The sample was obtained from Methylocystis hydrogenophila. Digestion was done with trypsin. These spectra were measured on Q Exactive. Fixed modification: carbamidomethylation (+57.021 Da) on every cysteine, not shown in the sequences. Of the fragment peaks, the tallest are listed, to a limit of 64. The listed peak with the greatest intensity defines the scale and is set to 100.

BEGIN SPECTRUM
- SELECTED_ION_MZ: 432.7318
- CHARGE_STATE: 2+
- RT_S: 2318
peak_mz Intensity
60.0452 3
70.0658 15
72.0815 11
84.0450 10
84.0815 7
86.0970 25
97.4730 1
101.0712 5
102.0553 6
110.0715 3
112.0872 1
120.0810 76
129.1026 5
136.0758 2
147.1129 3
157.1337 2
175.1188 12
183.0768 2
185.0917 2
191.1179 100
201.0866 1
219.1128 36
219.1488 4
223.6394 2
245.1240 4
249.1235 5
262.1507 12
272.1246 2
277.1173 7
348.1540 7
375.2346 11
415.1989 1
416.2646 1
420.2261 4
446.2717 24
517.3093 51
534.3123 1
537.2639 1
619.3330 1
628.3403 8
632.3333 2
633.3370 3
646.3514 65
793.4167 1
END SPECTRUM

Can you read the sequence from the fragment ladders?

The precursor sits at m/z 432.7318 with charge 2+, so the neutral mass is 863.449 Da.

The y ions, taken from the C-terminus, build up from water plus a proton (19.018):
y1 175.1188: +156.1010 = R
y2 262.1507: +87.0319 = S
y3 375.2346: +113.0839 = L/I
y4 446.2717: +71.0371 = A
y5 517.3093: +71.0376 = A
y6 646.3514: +129.0421 = E
y7 793.4167: +147.0653 = F
Mass difference, last y ion to MH+: 71.04 = A

Beginning at a proton (1.007), read the b ions from the N-terminus:
b2 219.1128: +218.1055 = a gap consistent with A + F
b3 348.1540: +129.0412 = E

The peptide in the match is AFEAALSR, at 863.450 Da by calculation. These steps cannot tell L from I.

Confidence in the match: confident, 99%
Peak annotations: immonium S (60.0452) | immonium E-H2O (84.0450) | immonium L/I (86.0970) | immonium E (102.0553) | immonium R-NH3 (112.0872) | immonium F (120.0810) | y1 (175.1188) | EA-H2O internal (183.0768) | a2 (191.1179) | EA internal (201.0866) | b2 (219.1128) | y4++ (223.6394) | y2-NH3 (245.1240) | FE-CO internal (249.1235) | y2 (262.1507) | EAA internal (272.1246) | FE internal (277.1173) | b3 (348.1540) | y3 (375.2346) | y4 (446.2717) | y5 (517.3093) | y6-H2O (628.3403) | y6 (646.3514) | y7 (793.4167)